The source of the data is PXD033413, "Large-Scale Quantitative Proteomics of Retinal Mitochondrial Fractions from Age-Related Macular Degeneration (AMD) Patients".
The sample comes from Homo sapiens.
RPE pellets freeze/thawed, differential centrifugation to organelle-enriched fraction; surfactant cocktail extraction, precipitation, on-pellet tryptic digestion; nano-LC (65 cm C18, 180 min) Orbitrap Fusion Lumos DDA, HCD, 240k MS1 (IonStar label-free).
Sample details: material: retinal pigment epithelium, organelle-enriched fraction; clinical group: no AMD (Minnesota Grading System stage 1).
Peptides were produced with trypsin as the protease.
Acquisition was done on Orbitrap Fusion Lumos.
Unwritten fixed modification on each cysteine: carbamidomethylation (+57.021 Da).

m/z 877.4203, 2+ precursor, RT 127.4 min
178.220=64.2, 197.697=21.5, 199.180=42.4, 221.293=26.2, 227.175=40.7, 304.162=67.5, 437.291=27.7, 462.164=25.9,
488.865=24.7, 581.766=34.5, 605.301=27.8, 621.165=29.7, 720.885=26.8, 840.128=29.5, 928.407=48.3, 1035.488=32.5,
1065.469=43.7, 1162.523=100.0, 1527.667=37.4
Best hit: IIMSFPHFYQADER, 0.90
PTMs: none | Molecular formula: C81H116N20O22S | Monoisotopic mass: 1752.8294 Da | Intensity explained: 55% | Taxon: Homo sapiens | Observed mass: 1752.826 Da
Assigned peaks: 1162.52 y9, 304.16 y2, 928.41 y7, 1065.47 y8, 199.18 a2, 227.18 b2, 1527.67 y12, 581.77 y9++